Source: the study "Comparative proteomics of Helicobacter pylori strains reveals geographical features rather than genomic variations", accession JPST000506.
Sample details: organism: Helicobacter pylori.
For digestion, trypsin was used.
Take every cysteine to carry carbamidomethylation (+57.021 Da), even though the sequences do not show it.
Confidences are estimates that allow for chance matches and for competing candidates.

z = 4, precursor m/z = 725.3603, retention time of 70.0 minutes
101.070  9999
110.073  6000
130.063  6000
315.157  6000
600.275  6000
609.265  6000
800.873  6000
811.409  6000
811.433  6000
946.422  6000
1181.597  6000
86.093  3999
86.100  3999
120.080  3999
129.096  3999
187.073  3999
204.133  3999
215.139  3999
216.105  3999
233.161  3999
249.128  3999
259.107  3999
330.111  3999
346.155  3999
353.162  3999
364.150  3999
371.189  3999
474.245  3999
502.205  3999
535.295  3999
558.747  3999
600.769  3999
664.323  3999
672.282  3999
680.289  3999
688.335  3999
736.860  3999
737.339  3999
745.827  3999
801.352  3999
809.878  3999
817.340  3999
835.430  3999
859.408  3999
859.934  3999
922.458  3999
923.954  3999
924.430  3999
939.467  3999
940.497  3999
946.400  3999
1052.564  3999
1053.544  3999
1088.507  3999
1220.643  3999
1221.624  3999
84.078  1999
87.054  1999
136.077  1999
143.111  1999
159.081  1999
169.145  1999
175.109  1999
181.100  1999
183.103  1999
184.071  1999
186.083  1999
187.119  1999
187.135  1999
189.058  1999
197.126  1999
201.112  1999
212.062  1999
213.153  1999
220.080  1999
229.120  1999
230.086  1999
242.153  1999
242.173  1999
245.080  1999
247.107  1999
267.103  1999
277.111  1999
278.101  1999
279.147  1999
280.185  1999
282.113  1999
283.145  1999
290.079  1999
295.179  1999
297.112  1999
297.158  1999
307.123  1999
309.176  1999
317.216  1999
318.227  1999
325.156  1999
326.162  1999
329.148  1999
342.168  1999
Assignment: RCESFHEGLTWSQVEIQFESMIKG (prob. 0.90)
Modifications: only the fixed ones
Calculated mass: 2897.3476 Da
Error: +22.2 ppm
Share of listed intensity explained: 31%
Bond coverage: 15 of 23
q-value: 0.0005
Precursor neutral mass: 2897.412 Da
Residues whose order the peaks leave open: R1-F5, W11-S12, Q13-V14, S20-M21, K23-G24
Peak assignments: 101.070 is Imm-Q, 110.073 is Imm-H, 600.275 is b10-H2O++, 609.265 is b10++, 811.409 is y7, 1181.597 is y10, 120.080 is Imm-F, 204.133 is y2, 364.150 is internal ESF, 371.189 is internal EIQ, 502.205 is b8++, 535.295 is y5, 558.747 is b9++, 600.769 is b10-NH3++, 664.323 is y6, 680.289 is b5, 745.827 is b12++, 801.352 is b13-NH3++, 817.340 is b6, 939.467 is y8, 946.400 is b7, 1052.564 is y9, 317.216 is y3